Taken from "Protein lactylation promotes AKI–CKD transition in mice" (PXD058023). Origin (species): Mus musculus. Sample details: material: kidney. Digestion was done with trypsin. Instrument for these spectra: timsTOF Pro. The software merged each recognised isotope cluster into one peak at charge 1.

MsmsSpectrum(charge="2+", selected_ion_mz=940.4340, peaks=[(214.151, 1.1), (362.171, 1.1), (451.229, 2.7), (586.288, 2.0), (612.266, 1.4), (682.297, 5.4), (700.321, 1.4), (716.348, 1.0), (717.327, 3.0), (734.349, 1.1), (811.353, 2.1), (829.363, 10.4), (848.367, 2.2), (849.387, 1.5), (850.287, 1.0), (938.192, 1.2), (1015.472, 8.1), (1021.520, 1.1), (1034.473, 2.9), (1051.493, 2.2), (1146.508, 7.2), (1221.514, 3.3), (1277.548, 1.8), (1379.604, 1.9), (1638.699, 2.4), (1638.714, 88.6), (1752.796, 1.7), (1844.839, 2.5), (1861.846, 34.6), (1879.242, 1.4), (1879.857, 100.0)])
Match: QIPYTMMK[+58.0055]FAC[+57.0215]FER (75%); or another sequence or form (25%)
Fragment matches: a2 (214.15); int(PYT) (362.17); y3 (451.23); b5-NH3 (586.29); y5 (682.30); b6-H2O (716.35); b6-NH3 (717.33); b6 (734.35); y6-H2O (811.35); y6 (829.36); b7-NH3 (848.37); y7 (1015.47); b8-NH3 (1034.47); b8 (1051.49); y8 (1146.51); y9 (1277.55); y12 (1638.71); precursor (1879.86)